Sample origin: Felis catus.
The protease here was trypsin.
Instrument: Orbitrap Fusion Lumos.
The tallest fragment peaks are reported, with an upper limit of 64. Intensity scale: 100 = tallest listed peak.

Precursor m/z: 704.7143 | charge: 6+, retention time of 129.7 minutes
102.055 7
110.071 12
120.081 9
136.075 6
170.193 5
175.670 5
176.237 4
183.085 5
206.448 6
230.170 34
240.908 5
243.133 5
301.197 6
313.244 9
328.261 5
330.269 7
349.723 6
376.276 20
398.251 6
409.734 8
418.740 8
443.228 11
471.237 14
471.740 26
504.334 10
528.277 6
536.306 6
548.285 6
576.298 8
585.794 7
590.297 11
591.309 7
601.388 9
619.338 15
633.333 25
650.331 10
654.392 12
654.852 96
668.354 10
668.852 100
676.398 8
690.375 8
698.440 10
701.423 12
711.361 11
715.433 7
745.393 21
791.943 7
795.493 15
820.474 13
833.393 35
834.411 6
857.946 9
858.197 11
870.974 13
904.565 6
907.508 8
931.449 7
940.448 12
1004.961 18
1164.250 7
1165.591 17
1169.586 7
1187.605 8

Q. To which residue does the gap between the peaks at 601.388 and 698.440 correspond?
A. Taking the difference yields 97.052, in agreement with proline (P), residue mass 97.053.

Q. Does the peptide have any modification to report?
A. Yes. On the peptide: acetylation on the N-terminus, a TMT 6/10/11-plex tag on K3, a TMT 6/10/11-plex tag on K19, a TMT 6/10/11-plex tag on K23 and a TMT 6/10/11-plex tag on K28.

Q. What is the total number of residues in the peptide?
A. 28 residues in total.

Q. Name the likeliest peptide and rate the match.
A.
* [Acetyl]-TEK[TMT6plex]DPEAHLEEDVDELDSK[TMT6plex]LNYK[TMT6plex]PPPQK[TMT6plex]	99%

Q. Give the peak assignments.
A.
- imm(E), 102.06
- imm(H), 110.07
- imm(Y), 136.08
- whole tag, 230.17
- y3^2, 301.20
- y4^2, 349.72
- y1, 376.28
- y5^2, 398.25
- y2, 504.33
- int. PEAHL, 548.29
- b8^2, 590.30
- y3, 601.39
- y4, 698.44
- y12^3, 701.42
- b10^2, 711.36
- y8^2, 715.43
- b4, 745.39
- y5, 795.49
- y15^3, 820.47
- b12^2, 833.39
- b14^2, 940.45
- b15^2, 1004.96